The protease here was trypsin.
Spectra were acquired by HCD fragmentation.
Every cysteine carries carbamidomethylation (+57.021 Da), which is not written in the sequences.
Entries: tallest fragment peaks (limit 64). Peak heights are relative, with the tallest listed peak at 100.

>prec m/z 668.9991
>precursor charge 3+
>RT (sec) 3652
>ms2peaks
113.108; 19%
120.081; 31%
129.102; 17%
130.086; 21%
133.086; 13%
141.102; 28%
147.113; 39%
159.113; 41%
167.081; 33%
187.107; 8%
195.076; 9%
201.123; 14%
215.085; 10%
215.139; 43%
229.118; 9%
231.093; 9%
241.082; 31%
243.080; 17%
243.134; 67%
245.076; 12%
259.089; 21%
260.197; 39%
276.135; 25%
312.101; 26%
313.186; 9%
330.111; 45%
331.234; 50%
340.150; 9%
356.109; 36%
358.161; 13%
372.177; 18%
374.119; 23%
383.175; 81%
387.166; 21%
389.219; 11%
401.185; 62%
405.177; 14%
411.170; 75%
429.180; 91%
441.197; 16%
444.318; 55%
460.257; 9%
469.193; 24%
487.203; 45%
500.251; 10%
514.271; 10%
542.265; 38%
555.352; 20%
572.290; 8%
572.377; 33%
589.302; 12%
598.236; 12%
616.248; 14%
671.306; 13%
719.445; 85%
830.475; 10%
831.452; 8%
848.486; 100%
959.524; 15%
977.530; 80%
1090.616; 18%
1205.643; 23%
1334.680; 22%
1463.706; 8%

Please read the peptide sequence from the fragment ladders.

The neutral mass calculated from the precursor m/z 668.9991 and charge 3+ is 2003.975 Da.

y series, C-terminal end first, starting from the mass of water plus a proton (19.018):
y1 147.113: +128.095 = K
y2 260.197: +113.084 = L/I
y3 331.234: +71.037 = A
y4 444.318: +113.084 = L/I
y5 572.377: +128.059 = Q
y6 719.445: +147.068 = F
y7 848.486: +129.041 = E
y8 977.530: +129.044 = E
y9 1090.616: +113.086 = L/I
y10 1205.643: +115.027 = D
y11 1334.680: +129.037 = E
Subtract the last y ion from the whole peptide (MH+): 670.30 = an unread stretch

In the b series, reading runs from the N-terminus and begins at a proton (1.007):
b ion 243.080: +242.073 = an unread stretch
b ion 330.111: +87.031 = S
b ion 429.180: +99.069 = V
b ion 542.265: +113.085 = L/I
b ion 671.306: +129.041 = E

Partial sequence: [gap 242.073]SVLEEDLEEFQLALK. Read L as L or I.

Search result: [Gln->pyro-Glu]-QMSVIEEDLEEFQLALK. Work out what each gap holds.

242.073 Da is [Gln->pyro-Glu]-QM, whose residues add up to 242.073.
Whole peptide: calculated 2003.976 Da, measured 2003.975.

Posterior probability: 99%
Annotation: 120.08 imm(F) | 129.10 y1-H2O | 130.09 y1-NH3 | 147.11 y1 | 159.11 SV-CO internal | 187.11 SV internal | 201.12 DL-CO internal | 215.09 a2 | 215.14 IE-CO internal | 229.12 DL internal | 243.08 b2 | 243.13 IE internal | 245.08 ED internal | 260.20 y2 | 276.14 FQ internal | 312.10 b3-H2O | 313.19 QLA internal | 330.11 b3 | 331.23 y3 | 340.15 EDL-H2O internal | 356.11 EED-H2O internal | 358.16 EDL internal | 372.18 IEE internal | 374.12 EED internal | 387.17 EFQ-H2O internal | 389.22 FQL internal | 401.19 a4 | 405.18 EFQ internal | 411.17 b4-H2O | 429.18 b4 | 444.32 y4 | 460.26 FQLA internal | 487.20 IEED internal | 514.27 a5 | 542.27 b5 | 555.35 y5-NH3 | 572.38 y5 | 671.31 b6 | 719.45 y6 | 830.48 y7-H2O | 848.49 y7 | 959.52 y8-H2O | 977.53 y8 | 1090.62 y9 | 1205.64 y10 | 1334.68 y11